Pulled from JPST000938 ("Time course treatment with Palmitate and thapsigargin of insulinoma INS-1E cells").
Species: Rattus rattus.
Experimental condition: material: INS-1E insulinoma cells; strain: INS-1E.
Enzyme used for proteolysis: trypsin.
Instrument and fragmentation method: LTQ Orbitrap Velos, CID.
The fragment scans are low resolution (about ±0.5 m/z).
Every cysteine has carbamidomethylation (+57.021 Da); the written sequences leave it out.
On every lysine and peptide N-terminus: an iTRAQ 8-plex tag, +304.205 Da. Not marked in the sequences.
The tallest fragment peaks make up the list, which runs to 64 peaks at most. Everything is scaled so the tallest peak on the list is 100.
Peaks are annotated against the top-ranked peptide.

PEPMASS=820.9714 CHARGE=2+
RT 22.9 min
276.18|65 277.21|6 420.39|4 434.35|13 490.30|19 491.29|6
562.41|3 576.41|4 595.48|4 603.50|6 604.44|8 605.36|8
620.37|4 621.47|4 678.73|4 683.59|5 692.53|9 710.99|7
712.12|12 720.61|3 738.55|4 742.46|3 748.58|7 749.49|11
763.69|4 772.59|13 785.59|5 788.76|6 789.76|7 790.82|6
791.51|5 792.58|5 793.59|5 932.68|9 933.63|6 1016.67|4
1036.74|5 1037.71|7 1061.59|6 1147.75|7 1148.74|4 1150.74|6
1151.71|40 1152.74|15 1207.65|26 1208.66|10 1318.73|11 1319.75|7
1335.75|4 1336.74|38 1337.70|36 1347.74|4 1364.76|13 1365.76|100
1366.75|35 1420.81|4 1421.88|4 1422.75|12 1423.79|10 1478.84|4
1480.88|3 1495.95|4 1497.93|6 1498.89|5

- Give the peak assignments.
  276.18 [y2+], 490.30 [y4+], 605.36 [y5+], 1037.71 [y6+], 1150.74 [y7+], 1207.65 [y8+], 434.35 [b1+], 491.29 [b2+], 1036.74 [b4+], 1151.71 [b5+], 1365.76 [b7+], 1347.74 [b7-H2O+], 1152.74 [b5+ iso1], 1208.66 [y8+ iso1], 1366.75 [b7+ iso1]

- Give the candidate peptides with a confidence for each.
  EGLKDVDTR [0.99]